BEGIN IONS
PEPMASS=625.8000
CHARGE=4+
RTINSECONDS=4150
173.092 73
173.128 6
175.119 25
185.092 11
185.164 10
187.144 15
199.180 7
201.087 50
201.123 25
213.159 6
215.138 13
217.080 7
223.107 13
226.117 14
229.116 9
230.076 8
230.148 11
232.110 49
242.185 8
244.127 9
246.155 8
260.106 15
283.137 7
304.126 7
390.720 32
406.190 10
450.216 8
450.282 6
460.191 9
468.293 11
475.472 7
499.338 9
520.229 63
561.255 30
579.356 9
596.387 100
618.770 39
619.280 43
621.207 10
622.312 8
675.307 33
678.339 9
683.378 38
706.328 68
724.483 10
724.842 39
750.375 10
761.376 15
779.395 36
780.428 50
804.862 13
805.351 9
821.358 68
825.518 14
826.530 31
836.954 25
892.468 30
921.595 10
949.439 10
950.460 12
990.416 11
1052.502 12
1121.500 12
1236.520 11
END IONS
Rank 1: LKASYDTLC(cam)VLDGDKDSVNC(cam)AR - 0.99
Calculated mass: 2499.1734 Da | Source protein: Ubiquitin carboxyl-terminal hydrolase 9X (USP9X, Q93008) | Location: 823-844 | Species: Homo sapiens | Precursor neutral mass: 2499.171 Da | Residues the ladder does not order: L1-K2, A3-D6, G13-D14, S17-V18
Assigned peaks: 175.119 y1; 242.185 b2; 246.155 y2; 406.190 y3; 520.229 y4; 561.255 y10^2+; 618.770 y11^2+; 675.307 y12^2+; 678.339 b6; 706.328 y6; 724.842 y13^2+; 761.376 b7-H2O; 779.395 b7; 804.862 y14^2+; 821.358 y7; 892.468 b8; 949.439 y8; 1052.502 b9; 1121.500 y10; 1236.520 y11

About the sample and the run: Sample source (organism): Homo sapiens. Protein cleavage by trypsin. How were the ions fragmented? By HCD.